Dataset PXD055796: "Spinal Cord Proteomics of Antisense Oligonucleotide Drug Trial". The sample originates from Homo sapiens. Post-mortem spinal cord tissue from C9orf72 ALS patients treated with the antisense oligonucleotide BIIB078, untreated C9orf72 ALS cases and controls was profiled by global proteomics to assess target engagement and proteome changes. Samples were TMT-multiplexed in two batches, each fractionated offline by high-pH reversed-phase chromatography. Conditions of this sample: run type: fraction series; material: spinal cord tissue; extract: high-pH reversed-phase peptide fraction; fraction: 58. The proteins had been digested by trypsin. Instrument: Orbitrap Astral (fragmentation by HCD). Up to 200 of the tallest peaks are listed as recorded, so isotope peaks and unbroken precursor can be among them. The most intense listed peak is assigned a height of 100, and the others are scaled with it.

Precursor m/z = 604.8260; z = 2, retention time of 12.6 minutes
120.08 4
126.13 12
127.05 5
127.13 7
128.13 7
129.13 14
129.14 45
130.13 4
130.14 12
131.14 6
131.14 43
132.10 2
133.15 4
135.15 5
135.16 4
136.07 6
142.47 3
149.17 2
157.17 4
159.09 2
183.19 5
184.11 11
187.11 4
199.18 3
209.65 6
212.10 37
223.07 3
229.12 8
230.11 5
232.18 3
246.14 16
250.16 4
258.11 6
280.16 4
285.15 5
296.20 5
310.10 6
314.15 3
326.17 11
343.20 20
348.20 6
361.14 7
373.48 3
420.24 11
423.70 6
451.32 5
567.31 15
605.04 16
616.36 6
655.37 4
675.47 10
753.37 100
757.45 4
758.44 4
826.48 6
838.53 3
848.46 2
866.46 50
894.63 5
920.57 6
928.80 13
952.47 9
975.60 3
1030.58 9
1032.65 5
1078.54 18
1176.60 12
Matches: {"[TMTpro]-DFADIPNL": "95%"}
PTMs: a TMTpro tag on the N-terminus
Share of listed intensity explained: 64%
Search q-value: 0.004
Protein match: Mimecan (OGN, P20774)
Residues: 138-145
Observed mass: 1207.637 Da
Termini: one end was not made by the enzyme
Ion assignments: 246.14 y2, 343.20 y3, 420.24 b1, 567.31 b2, 753.37 b4, 866.46 b5, 229.12 y2-17, 326.17 y3-17, 184.11 internal PN-28, 212.10 internal PN, 120.08 F immonium, 126.13 reporter ion, 127.13 reporter ion, 128.13 reporter ion, 129.13 reporter ion, 129.14 reporter ion, 130.13 reporter ion, 130.14 reporter ion, 131.14 reporter ion, 131.14 reporter ion, 133.15 reporter ion, 135.15 reporter ion, 135.16 reporter ion